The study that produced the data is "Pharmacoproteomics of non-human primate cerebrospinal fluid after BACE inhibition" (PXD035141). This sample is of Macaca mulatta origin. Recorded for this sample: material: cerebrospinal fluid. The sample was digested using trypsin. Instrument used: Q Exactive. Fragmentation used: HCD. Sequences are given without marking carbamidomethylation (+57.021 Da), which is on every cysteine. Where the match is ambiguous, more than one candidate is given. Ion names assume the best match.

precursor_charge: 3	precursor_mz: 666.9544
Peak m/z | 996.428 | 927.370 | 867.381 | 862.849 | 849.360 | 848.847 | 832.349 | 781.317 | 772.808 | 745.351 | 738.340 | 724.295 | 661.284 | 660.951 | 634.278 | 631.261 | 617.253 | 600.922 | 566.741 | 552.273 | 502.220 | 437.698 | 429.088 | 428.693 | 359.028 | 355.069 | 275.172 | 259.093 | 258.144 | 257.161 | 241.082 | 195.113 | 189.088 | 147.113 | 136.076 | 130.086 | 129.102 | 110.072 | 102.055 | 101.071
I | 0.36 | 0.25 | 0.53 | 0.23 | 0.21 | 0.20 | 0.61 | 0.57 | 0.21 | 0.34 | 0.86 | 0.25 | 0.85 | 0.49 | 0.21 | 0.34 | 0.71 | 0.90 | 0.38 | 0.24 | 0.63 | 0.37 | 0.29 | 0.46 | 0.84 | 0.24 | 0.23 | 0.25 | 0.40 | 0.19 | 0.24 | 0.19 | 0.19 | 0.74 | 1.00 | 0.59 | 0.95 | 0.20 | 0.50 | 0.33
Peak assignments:
y_1 +K	147.113
y_2 +Q	275.172
y_4 +NY	552.273
y_6 +GE	738.340
y_7 +E	867.381
y_8 +E	996.428
b_4	502.220
b_5 +D	617.253
b_6 +K	745.351
b_7++ +E	437.698
b_9++ +EE	566.741
b_10++ +E	631.261
b_12++ +GE	724.295
b_13++ +N	781.317
b_14++ +Y	862.849
y_1-H2O	129.102
y_1-NH3	130.086
y_2-H2O	257.161
y_2-NH3	258.144
b_7-H2O++	428.693
b_13-NH3++	772.808
a_2	189.088
p-H2O+++	660.951
p-NH3+++	661.284
int. EE-H2O	241.082
int. EE	259.093
immonium Q	101.071
immonium E	102.055
immonium Y	136.076
Call: SEREDKEEEEGENYQK, probability 99%
Modified residues: none; Theoretical neutral mass: 1997.8450 Da; Explained intensity: 76%; Bonds covered: 11 of 15; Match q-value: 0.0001; Measured neutral mass: 1997.841 Da; Order not fixed by the main ion series: S1-E4, G11-E12